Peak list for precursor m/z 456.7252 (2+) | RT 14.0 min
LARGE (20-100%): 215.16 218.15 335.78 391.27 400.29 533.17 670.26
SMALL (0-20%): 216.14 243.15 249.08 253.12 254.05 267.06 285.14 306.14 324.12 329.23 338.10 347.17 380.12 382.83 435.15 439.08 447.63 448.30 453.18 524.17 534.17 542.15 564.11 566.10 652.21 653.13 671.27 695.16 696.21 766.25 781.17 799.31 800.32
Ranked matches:
1) IEHGEEAK: almost certain, 99%
Formula: C38H61N11O15
Monoisotopic mass: 911.4349 Da
Precursor mass error: +1.1 ppm
Explained intensity: 81%
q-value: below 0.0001
Protein match: Uncharacterized protein YpgR (ypgR, P54169)
Protein's organism: Bacillus subtilis
Observed mass: 911.436 Da
Residues the ladder does not order: G4-E5
Peak annotations: 335.78: y6++; 670.26: y6; 533.17: y5; 218.15: y2; 400.29: y7++; 215.16: a2; 391.27: y7-H2O++; 243.15: b2; 799.31: y7; 695.16: b6; 380.12: b3; 671.27: y6 iso1; 534.17: y5 iso1; 766.25: b7; 696.21: b6 iso1; 267.06: y5++; 566.10: b5; 800.32: y7 iso1; 652.21: y6-H2O; 447.63: p-H2O++; 347.17: y3

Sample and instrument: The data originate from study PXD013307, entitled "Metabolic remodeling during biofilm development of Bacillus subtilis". Biological source: Bacillus subtilis subsp. subtilis NCIB 3610 = ATCC 6051 = DSM 10. Experimental condition: strain: NCIB 3610; material: pellicle biofilm cells; time: 28 h. The protein sample was treated with trypsin for digestion. Fragmentation was done with HCD. Fragment m/z values are accurate only to about 0.5.